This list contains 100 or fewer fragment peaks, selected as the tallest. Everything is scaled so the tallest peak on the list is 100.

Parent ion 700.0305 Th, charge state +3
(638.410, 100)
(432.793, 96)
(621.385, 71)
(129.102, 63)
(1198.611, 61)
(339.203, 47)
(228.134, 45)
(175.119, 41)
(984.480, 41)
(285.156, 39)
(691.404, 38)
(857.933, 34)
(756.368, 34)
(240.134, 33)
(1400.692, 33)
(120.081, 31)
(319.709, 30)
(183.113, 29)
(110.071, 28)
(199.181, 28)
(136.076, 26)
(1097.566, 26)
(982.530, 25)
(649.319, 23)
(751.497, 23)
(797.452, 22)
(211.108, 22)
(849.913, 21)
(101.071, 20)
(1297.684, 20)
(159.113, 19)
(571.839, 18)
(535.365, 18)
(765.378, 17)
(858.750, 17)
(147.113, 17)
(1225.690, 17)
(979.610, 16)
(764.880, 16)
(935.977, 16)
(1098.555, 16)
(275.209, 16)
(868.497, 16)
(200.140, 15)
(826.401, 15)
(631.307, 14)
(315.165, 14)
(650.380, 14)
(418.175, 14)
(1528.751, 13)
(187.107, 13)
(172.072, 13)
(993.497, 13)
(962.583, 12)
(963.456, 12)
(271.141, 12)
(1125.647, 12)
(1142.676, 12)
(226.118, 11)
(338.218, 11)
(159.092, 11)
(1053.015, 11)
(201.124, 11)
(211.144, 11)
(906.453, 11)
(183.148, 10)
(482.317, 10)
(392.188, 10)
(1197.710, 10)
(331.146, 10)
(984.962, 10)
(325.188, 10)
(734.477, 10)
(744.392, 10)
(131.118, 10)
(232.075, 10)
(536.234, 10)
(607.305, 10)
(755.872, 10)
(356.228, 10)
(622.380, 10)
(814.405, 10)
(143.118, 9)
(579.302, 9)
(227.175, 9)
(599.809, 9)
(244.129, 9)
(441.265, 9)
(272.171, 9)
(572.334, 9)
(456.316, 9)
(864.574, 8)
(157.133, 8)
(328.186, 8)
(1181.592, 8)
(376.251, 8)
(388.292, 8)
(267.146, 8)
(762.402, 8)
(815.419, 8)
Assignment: LNGVSVQCVTDNAFDFLKK
Posterior probability: 0.99
Formula: C93H148N24O29S; Calculated monoisotopic mass: 2097.0565 Da; Matched intensity: 41%; Bond coverage: 17 of 18; Neutral mass: 2097.070 Da; Residues the ladder does not order: L1-N2
Fragment matches: 147.113: y1, 275.209: y2, 388.292: y3, 535.365: y4, 650.380: y5, 797.452: y6, 868.497: y7, 982.530: y8, 1097.566: y9, 1198.611: y10, 599.809: y10^2, 1297.684: y11, 1400.692: y12, 1528.751: y13, 764.880: y13^2, 814.405: y14^2, 857.933: y15^2, 935.977: y17^2, 228.134: b2, 285.156: b3, 129.102: y1-H2O, 1181.592: y10-NH3, 755.872: y13-H2O^2, 756.368: y13-NH3^2, 211.108: b2-NH3, 267.146: b3-H2O, 984.480: b10-NH3, 200.140: a2, 226.118: int. GVS-H2O, 244.129: int. GVS, 271.141: int. NGV, 315.165: int. SVQ, 331.146: int. VQC, 418.175: int. SVQC, 101.071: Imm-Q, 120.081: Imm-F, 765.378: y13^2 iso1

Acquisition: The sample was sourced from Akkermansia muciniphila ATCC BAA-835. The sample: strain: MucT (ATCC BAA-835); material: cells; medium: basal medium; treatment: vehicle control; time: 12 h. The proteins were cleaved with trypsin. Data were collected with HCD fragmentation on Orbitrap Exploris 480.